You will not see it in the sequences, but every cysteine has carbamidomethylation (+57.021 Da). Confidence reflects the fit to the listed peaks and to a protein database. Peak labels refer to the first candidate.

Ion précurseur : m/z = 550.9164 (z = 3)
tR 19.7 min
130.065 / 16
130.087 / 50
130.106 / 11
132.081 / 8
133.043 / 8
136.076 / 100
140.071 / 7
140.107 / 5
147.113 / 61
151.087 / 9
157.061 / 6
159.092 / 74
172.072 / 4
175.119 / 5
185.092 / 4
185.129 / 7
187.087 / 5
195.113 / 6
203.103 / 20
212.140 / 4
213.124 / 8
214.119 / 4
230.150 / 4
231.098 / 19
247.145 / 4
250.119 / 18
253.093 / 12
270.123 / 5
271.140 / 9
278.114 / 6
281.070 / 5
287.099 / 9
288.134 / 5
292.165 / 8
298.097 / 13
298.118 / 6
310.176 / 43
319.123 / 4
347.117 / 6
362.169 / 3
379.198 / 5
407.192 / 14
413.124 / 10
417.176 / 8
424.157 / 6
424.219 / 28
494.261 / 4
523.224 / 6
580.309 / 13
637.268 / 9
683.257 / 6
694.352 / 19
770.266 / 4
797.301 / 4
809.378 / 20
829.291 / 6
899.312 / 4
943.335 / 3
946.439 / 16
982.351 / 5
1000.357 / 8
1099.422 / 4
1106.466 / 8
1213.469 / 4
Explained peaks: 147.113: y1 +K, 310.176: y2 +Y, 424.219: y3 +N, 580.309: y5 +GV, 694.352: y6 +N, 809.378: y7 +D, 946.439: y8 +H, 1106.466: y9 +C, 230.150: b2 +KT, 130.087: y1-NH3, 292.165: y2-H2O, 407.192: y3-NH3, 212.140: b2-H2O, 213.124: b2-NH3, 172.072: int. NG, 203.103: int. TE-CO, 214.119: int. VN, 231.098: int. TE, 250.119: int. NY-CO, 253.093: int. HD, 271.140: int. NGV, 278.114: int. NY, 287.099: int. DNG, 298.097: int. CH, 319.123: int. WC-CO, 347.117: int. WC, 413.124: int. CHD, 417.176: int. TEW, 424.157: int. HDNG, 133.043: Imm-C(cam), 136.076: Imm-Y, 159.092: Imm-W
First choice: KTEWCHDNGVNYK
Match probability: 0.99
Not ruled out: none
Precursor error: +1.0 ppm
Explained intensity: 77%
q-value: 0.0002
Taxon: Equus caballus
Observed mass: 1649.727 Da
Order taken from the database: K1-T2, E3-W4, G9-V10

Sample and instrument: The sample originates from Equus caballus. The study profiles the equine synovial fluid proteome to find protein markers that separate septic from non-septic joint disease, and osteoarthritis from osteochondrosis. Synovial fluid from clinically diagnosed horses and from healthy abattoir joints was compared by label-free quantitative proteomics. The runs here cover the healthy, osteoarthritis and osteochondrosis groups. Recorded for this sample: material: synovial fluid; health: healthy; collection: post mortem, abattoir; extract: ProteoMiner low-abundance protein enrichment, on-bead tryptic digest. The protease used was trypsin. Mass spectrometer: Q Exactive.